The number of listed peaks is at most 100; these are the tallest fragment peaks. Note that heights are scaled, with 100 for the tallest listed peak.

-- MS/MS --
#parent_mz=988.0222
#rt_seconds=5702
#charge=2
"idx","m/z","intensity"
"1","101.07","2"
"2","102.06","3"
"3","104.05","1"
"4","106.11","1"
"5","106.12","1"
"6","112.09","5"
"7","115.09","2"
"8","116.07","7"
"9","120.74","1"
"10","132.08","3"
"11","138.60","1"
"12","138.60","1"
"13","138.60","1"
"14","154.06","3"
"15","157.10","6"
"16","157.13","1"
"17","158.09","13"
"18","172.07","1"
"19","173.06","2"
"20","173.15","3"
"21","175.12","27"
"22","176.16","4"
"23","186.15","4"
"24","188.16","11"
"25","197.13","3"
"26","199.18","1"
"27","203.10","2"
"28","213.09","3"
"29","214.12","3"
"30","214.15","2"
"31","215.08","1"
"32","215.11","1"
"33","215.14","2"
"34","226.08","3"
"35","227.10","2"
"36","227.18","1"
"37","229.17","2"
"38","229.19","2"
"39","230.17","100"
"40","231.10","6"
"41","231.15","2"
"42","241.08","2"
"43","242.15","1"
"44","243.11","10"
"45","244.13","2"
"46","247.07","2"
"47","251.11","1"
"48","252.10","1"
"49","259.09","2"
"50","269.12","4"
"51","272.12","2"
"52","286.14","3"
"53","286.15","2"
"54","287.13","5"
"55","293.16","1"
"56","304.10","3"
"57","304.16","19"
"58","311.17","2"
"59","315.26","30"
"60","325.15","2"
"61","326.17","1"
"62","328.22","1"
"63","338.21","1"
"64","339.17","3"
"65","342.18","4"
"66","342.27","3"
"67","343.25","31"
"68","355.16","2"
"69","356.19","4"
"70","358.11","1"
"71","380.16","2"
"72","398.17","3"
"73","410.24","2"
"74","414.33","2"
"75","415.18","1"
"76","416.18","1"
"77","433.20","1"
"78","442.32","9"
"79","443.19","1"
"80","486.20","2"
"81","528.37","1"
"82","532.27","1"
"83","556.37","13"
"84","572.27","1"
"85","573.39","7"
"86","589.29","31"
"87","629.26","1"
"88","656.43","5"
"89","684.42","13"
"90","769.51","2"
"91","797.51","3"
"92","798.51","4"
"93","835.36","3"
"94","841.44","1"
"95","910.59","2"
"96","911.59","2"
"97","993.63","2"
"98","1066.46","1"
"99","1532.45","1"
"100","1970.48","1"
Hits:
1. [TMT6plex]-IVNQLLTEMDGVEER (0.99)
Modified residues: a TMT 6/10/11-plex tag on the N-terminus; Elemental formula: C81[13C]4H144N21[15N]O29S; Monoisotopic mass: 1974.0295 Da; Error: +0.2 ppm; Bond coverage: 12 of 14; Protein match: Smallminded, isoform A (smid, Q9VS62); Protein positions: 784-798; Taxon: Drosophila melanogaster; Neutral mass: 1974.030 Da
Fragment annotation: 101.07 = imm. Q; 102.06 = imm. E; 104.05 = imm. M; 112.09 = imm. R-NH3; 157.10 = internal-GV; 158.09 = y1-NH3; 173.06 = internal-DG; 175.12 = y1; 197.13 = internal-LT-H2O; 199.18 = internal-LL-CO; 203.10 = internal-TE-CO; 213.09 = internal-TE-H2O; 214.12 = internal-VN; 214.15 = internal-QL-CO; 215.11 = internal-NQ-CO; 215.14 = internal-LT; 227.18 = internal-LL; 230.17 = intact tag; 231.10 = internal-TE; 241.08 = internal-EE-H2O; 242.15 = internal-QL; 243.11 = internal-NQ; 247.07 = internal-MD; 259.09 = internal-EE; 272.12 = internal-DGV; 286.14 = internal-GVE; 286.15 = y2-H2O; 287.13 = y2-NH3; 304.10 = internal-MDG; 304.16 = y2; 315.26 = a1; 328.22 = internal-LLT; 342.18 = internal-VNQ; 343.25 = b1; 356.19 = internal-NQL; 414.33 = a2; 415.18 = internal-GVEE; 416.18 = y3-NH3; 433.20 = y3; 442.32 = b2; 528.37 = a3; 532.27 = y4; 556.37 = b3; 572.27 = y5-NH3; 589.29 = y5; 656.43 = a4; 684.42 = b4; 769.51 = a5; 797.51 = b5; 835.36 = y7; 910.59 = b6; 993.63 = b7-H2O

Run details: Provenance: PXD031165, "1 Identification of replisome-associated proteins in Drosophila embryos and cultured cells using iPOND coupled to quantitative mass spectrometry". Organism(s): Drosophila melanogaster. Experimental condition: material: whole embryos; time: 3-5 h after egg laying (post-MZT); extract: iPOND streptavidin pull-down of EdU-labelled nascent chromatin; multiplexed conditions: EdU pulse and thymidine chase replicates. For digestion, trypsin was used. The spectra were recorded with HCD fragmentation.